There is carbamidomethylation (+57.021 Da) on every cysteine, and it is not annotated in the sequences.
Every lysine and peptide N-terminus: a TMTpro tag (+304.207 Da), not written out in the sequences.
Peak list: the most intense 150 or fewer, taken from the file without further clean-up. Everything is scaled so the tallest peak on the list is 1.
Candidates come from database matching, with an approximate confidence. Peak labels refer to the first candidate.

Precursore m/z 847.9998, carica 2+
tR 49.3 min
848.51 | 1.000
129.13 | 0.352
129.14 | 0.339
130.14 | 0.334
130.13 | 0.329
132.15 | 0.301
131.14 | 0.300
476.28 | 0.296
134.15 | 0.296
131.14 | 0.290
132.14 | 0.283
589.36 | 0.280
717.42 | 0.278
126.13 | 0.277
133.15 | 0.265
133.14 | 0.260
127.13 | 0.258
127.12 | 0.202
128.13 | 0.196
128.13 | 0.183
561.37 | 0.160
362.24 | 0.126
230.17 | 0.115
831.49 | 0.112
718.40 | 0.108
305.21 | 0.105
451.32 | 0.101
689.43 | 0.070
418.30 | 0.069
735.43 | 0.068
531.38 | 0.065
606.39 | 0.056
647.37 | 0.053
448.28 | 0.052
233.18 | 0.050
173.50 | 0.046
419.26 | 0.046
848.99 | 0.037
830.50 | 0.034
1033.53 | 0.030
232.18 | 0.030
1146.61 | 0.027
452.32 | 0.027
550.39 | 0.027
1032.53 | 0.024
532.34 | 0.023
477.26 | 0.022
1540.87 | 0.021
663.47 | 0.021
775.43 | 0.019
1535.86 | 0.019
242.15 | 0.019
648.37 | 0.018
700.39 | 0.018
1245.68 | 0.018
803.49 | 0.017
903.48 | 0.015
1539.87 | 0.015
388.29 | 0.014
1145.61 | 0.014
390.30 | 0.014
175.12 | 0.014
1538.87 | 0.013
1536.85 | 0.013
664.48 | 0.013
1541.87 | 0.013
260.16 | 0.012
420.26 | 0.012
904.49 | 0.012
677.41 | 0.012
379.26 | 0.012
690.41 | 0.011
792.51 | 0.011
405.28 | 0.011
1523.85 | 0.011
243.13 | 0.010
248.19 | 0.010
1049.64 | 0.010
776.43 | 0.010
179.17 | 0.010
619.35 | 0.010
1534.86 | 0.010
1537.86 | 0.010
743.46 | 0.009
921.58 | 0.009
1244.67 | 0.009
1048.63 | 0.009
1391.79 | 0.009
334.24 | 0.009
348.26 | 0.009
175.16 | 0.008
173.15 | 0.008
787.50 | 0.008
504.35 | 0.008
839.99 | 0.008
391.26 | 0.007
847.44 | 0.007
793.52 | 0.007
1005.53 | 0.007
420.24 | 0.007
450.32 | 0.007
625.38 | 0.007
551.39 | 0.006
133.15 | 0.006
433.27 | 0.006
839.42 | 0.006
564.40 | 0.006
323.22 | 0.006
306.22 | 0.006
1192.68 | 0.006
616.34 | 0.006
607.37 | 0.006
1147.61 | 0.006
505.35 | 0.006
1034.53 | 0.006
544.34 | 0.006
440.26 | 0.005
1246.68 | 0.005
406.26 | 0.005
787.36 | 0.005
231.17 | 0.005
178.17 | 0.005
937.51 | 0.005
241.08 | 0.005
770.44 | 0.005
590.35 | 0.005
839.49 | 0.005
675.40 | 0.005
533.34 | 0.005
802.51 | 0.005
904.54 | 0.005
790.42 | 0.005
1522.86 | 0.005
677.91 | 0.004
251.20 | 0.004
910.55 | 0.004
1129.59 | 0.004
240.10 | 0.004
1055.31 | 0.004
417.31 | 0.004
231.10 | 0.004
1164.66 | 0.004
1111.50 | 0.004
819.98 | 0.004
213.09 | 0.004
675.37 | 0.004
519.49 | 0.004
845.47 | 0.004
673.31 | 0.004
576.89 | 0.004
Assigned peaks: tag reporter at 129.13, tag reporter at 129.14, tag reporter at 130.14, tag reporter at 130.13, tag reporter at 132.15, tag reporter at 131.14, tag reporter at 134.15, tag reporter at 131.14, tag reporter at 132.14, tag reporter at 126.13, tag reporter at 133.15, tag reporter at 133.14, tag reporter at 127.13, tag reporter at 127.12, tag reporter at 128.13, tag reporter at 128.13, cleaved tag at 305.21, y1 at 451.32, b3 at 647.37, b1 at 419.26, b6 M+1 at 1033.53, y1 M+1 at 452.32, y2 at 550.39, b6 at 1032.53, b2 at 532.34, y3 at 663.47, b4 at 775.43, b3 M+1 at 648.37, b5 at 903.48, b7 at 1145.61, y3 M+1 at 664.48, b1 M+1 at 420.26, b5 M+1 at 904.49, y4 at 792.51, y6 M+1 at 1049.64, b4 M+1 at 776.43, b8 at 1244.67, y6 at 1048.63, a2 at 504.35, a1 at 391.26, y4 M+1 at 793.52, y2 M+1 at 551.39, tag reporter at 133.15, cleaved tag M+1 at 306.22, b6 M+2 at 1034.53, b2 M+1 at 533.34
Top candidate: NLDQQELVK
Probability: 0.90
Mods: only the fixed ones
Calculated mass: 1693.9860 Da
Mass error: -0.6 ppm
Share of listed intensity explained: 58%
Bonds covered: 8 of 8
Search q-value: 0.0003
Neutral mass: 1693.985 Da
Order not shown by the fragments: none

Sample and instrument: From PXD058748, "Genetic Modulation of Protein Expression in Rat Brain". The sample was taken from Rattus norvegicus. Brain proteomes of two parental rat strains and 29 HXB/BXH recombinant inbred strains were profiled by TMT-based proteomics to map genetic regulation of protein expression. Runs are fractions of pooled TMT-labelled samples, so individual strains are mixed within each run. Conditions of this sample: material: whole brain. Digestion protease: trypsin. Mass spectrometer: Orbitrap Fusion. Fragmentation method: HCD.